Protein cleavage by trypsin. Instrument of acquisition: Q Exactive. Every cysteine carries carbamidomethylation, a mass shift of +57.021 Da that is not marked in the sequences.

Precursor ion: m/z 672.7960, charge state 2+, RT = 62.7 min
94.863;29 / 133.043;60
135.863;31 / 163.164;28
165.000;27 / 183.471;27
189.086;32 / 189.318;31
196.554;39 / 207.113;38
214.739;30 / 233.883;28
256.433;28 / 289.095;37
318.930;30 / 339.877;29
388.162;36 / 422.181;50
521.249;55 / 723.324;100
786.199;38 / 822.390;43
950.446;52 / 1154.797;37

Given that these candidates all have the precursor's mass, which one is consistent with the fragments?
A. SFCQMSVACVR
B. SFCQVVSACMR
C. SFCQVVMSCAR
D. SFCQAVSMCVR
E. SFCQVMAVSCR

Candidate E: SFCQVMAVSCR. Count of matched b and y ions: 2 for A, 3 for B, 3 for C, 2 for D and 5 for E.

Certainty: confident, 99%
Annotation:
- y6, 723.324
- C(cam) immonium, 133.043
- y4, 521.249
- y8, 950.446
- y3, 422.181
- y7, 822.390
- a2, 207.113
- int CQV, 388.162